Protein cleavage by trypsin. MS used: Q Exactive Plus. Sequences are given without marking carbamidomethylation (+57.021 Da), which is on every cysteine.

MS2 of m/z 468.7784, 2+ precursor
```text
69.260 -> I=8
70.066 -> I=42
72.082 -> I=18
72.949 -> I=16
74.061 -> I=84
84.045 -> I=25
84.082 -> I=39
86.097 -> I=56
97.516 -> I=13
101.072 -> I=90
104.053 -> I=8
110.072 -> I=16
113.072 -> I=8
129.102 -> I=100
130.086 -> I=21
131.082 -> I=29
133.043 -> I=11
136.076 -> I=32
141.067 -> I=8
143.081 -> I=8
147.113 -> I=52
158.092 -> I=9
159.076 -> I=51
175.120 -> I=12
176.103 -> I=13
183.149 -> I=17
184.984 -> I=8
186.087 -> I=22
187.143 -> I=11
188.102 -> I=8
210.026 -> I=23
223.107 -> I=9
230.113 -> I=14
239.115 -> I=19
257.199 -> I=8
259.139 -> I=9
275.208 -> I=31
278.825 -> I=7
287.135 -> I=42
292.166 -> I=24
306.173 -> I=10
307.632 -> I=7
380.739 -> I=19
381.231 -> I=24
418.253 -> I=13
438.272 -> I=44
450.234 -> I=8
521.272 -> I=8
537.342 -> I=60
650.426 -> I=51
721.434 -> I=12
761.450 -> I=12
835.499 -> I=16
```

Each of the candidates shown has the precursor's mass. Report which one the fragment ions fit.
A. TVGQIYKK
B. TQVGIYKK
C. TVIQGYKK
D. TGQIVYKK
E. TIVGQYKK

Best fit: D
The b and y ion matches total 5 for A, 6 for B, 5 for C, 9 for D and 5 for E.

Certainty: confident
Assigned peaks:
immonium V: 72.082
a1: 74.061
immonium Q-NH3: 84.045
immonium K-NH3: 84.082
immonium L/I: 86.097
immonium Q: 101.072
y1-H2O: 129.102
y1-NH3: 130.086
a2: 131.082
immonium Y: 136.076
b2-H2O: 141.067
y1: 147.113
internal GQ-CO: 158.092
b2: 159.076
internal GQ: 186.087
y2-H2O: 257.199
a3: 259.139
y2: 275.208
b3: 287.135
internal YK: 292.166
y6-NH3(2+): 381.231
y7(2+): 418.253
y3: 438.272
y4: 537.342
y5: 650.426
y6-NH3: 761.450
y7: 835.499